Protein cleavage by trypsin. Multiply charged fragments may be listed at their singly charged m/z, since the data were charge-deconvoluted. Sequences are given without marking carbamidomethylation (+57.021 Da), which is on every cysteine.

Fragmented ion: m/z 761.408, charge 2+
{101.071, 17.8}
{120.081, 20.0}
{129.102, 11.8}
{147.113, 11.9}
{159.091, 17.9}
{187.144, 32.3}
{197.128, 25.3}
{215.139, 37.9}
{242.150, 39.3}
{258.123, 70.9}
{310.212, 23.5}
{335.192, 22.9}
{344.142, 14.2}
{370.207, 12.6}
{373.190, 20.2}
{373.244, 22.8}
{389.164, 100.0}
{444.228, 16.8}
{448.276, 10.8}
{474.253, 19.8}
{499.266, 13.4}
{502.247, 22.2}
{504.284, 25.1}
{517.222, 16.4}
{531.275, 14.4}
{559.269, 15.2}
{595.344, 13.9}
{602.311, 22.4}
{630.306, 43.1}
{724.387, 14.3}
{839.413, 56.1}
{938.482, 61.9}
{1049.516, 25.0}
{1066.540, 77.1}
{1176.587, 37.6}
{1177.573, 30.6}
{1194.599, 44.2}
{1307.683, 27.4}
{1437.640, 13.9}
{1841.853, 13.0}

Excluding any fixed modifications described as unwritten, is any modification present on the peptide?
No modification to report.

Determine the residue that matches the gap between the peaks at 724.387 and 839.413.
The spacing of 115.026 matches aspartate (D), whose residue mass is 115.027.

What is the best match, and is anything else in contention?
1) LTLQQVDEFLSTK, probability 0.90

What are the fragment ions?
- 101.071: immonium Q
- 120.081: immonium F
- 129.102: y1-18
- 147.113: y1
- 187.144: a2
- 197.128: b2-18
- 215.139: b2
- 242.150: internal LQ
- 310.212: b3-18
- 335.192: y3
- 344.142: internal VDE
- 370.207: internal LQQ
- 448.276: y4
- 595.344: y5
- 724.387: y6
- 839.413: y7
- 938.482: y8
- 1049.516: y9-17
- 1066.540: y9
- 1176.587: y10-18
- 1177.573: y10-17
- 1194.599: y10
- 1307.683: y11

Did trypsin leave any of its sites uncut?
None present.

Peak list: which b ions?
b2.

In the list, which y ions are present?
y1, y3, y4, y5, y6, y7, y8, y9, y10 and y11.